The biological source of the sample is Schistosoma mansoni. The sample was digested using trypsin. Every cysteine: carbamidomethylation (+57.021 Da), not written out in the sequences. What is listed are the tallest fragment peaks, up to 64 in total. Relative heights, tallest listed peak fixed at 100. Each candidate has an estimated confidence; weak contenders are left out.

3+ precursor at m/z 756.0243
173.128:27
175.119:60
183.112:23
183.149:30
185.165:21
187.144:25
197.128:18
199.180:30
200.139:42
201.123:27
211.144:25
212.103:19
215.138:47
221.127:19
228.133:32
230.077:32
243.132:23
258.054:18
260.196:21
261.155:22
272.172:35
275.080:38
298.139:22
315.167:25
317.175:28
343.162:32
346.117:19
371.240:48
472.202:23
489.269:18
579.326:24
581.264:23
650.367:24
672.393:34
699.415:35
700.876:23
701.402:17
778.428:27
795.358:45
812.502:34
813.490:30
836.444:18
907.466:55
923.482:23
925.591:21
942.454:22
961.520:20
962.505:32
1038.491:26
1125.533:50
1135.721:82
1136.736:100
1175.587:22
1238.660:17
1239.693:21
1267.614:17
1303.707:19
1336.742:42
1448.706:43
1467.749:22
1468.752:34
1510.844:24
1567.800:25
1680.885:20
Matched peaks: 175.12: y1, 907.47: y7, 1125.53: y9, 795.36: b7, 317.18: y5-NH3++, 201.12: b2, 778.43: y6, 173.13: a2, 1038.49: y8, 315.17: b3, 650.37: y5, 579.33: y4, 183.11: b2-H2O, 581.26: b5, 298.14: b3-NH3
Plausible peptides:
#1 LSNHEVDFAQSMEQALQYR | 99%
PTMs: none
Calculated monoisotopic mass: 2265.0484 Da
Mass error: +1.2 ppm
Share of listed intensity explained: 25%
Backbone bonds with an ion: 11 of 18
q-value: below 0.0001
Protein match: C2 domain-containing protein (A0A5K4F3F5)
Residues: 419-437
Organism: Schistosoma mansoni
Neutral mass: 2265.051 Da
Residues the ladder does not order: L1-S2, H4-E5, V6-D7, F8-Q10, L16-Y18